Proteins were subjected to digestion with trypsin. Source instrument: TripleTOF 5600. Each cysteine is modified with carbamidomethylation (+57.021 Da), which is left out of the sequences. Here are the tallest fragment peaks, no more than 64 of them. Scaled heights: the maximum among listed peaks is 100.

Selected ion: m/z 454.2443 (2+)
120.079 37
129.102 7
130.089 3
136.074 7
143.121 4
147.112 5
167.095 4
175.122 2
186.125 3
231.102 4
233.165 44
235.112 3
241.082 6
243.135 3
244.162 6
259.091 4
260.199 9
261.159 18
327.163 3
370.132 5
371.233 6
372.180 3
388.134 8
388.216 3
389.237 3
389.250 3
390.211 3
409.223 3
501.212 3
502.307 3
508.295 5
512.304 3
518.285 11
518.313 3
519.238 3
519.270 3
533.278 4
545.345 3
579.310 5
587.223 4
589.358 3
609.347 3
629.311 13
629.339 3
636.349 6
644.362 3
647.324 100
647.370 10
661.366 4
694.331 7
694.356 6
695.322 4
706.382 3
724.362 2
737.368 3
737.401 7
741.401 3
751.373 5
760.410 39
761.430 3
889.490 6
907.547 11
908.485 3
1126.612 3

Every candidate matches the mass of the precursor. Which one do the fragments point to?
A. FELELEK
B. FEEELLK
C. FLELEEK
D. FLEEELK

It is D, FLEEELK. b and y ions that find a matching peak: 5 for A, 3 for B, 5 for C and 8 for D.

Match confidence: firm, 99%
Fragment ions:
| m/z | ion |
|---|---|
| 147.112 | y1 +K |
| 260.199 | y2 +L |
| 389.237 | y3 +E |
| 518.285 | y4 +E |
| 647.324 | y5 +E |
| 760.410 | y6 +L |
| 261.159 | b2 +FL |
| 519.238 | b4 +EE |
| 129.102 | y1-18 |
| 371.233 | y3-18 |
| 629.311 | y5-18 |
| 233.165 | a2 |
| 241.082 | int(EE-18) |
| 243.135 | int(LE) |
| 259.091 | int(EE) |
| 388.134 | int(EEE) |
| 120.079 | imm F |